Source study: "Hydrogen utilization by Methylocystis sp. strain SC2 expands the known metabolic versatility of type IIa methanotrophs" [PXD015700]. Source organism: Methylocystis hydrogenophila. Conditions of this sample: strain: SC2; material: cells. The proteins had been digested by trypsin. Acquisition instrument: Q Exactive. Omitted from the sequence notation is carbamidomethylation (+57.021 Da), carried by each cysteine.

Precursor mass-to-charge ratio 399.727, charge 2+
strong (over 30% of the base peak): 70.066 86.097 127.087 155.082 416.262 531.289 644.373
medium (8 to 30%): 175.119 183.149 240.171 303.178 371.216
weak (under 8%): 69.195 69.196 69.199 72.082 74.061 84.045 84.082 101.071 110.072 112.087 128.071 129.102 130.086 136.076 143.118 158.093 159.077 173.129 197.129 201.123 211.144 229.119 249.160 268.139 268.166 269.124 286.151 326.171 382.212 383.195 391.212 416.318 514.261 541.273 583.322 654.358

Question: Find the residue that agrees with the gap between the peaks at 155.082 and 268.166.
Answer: Gap of 113.084 observed, consistent with residue mass 113.084 for leucine or isoleucine (L/I).

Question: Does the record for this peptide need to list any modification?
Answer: No.

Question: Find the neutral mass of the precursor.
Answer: Mass (neutral) 797.439 Da, computed as (m/z − 1.00728) × 2.

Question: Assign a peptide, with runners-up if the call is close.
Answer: GPIDIQR
Confidence: 0.99

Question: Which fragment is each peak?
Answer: 175.119 y1 | 303.178 y2 | 416.262 y3 | 531.289 y4 | 644.373 y5 | 371.216 y6++ | 155.082 b2 | 268.166 b3 | 383.195 b4 | 158.093 y1-NH3 | 286.151 y2-NH3 | 514.261 y4-NH3 | 127.087 a2 | 240.171 a3 | 391.212 p-NH3++ | 183.149 PI-CO internal | 201.123 ID-CO internal | 211.144 PI internal | 229.119 ID internal | 326.171 PID internal | 70.066 imm(P) | 84.045 imm(Q-NH3) | 86.097 imm(L/I) | 101.071 imm(Q) | 112.087 imm(R-NH3)